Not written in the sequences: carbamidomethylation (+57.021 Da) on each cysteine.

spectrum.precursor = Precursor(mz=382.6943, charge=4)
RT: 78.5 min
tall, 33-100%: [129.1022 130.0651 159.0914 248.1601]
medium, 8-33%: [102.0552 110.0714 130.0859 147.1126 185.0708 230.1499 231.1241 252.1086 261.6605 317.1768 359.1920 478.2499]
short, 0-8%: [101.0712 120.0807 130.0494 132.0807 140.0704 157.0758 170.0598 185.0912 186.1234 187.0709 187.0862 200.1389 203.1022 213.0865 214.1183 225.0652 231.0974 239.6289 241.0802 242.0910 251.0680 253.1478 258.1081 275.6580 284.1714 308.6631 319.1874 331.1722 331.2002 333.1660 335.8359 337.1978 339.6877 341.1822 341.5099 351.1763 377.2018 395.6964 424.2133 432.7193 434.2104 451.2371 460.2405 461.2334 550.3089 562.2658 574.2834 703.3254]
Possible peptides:
1. AKHNVQEGWTETK [very high, 99%]
Molecular formula: C66H102N20O22
Theoretical neutral mass: 1526.7478 Da
Intensity explained: 57%
Residues whose order the peaks leave open: A1-K2, E7-G8
Annotated peaks:
101.0712	Q immonium
102.0552	E immonium
110.0714	H immonium
129.1022	y1-H2O
130.0859	y1-NH3
147.1126	y1
159.0914	W immonium
186.1234	int(NV-CO)
187.0709	int(EG)
200.1389	b2
203.1022	int(TE-CO)
213.0865	int(TE-H2O)
214.1183	int(NV)
230.1499	y2-H2O
231.0974	int(TE)
239.6289	y4++
248.1601	y2
252.1086	int(HN)
258.1081	int(QE)
275.6580	b5++
319.1874	b3-H2O
331.1722	b6-NH3++
337.1978	b3
339.6877	b6++
351.1763	int(HNV)
359.1920	y3-H2O
377.2018	y3
395.6964	b7-NH3++
432.7193	b8++
434.2104	b4-NH3
451.2371	b4
460.2405	y4-H2O
478.2499	y4
550.3089	b5

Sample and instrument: The origin of the sample is Chlorella vulgaris. Cleaved with trypsin. Peptides were fragmented with HCD and the spectra were recorded on Q Exactive.